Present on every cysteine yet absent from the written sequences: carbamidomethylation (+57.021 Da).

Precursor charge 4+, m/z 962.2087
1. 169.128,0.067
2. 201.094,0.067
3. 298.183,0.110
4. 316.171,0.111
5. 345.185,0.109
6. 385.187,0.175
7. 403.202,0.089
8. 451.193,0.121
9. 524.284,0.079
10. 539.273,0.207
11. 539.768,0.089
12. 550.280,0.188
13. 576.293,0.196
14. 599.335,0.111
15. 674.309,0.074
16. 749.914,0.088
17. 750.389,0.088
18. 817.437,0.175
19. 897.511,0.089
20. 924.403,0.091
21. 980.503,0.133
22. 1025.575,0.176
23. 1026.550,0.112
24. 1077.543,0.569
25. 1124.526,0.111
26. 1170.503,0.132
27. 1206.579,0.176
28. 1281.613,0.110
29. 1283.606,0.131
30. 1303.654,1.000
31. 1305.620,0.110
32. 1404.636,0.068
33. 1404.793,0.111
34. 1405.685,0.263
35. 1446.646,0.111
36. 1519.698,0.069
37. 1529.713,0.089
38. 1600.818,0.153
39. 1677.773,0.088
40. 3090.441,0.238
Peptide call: FSFSVPDGQPRPSDYGIYTMPVTPEPYQLCAVAR [60%]
Peak annotations:
- y(11), 1303.654
- y(9), 1077.543
- y(9)²⁺, 539.273
- y(5), 576.293
- b(5)-H2O, 550.280
- y(10), 1206.579
- y(7), 817.437
- y(14), 1600.818
- y(8), 980.503
- b(4)-H2O, 451.193
- y(23)-H2O²⁺, 1305.620
- y(6)²⁺, 345.185
- y(9)²⁺ 13C, 539.768

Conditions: The sample was digested using trypsin.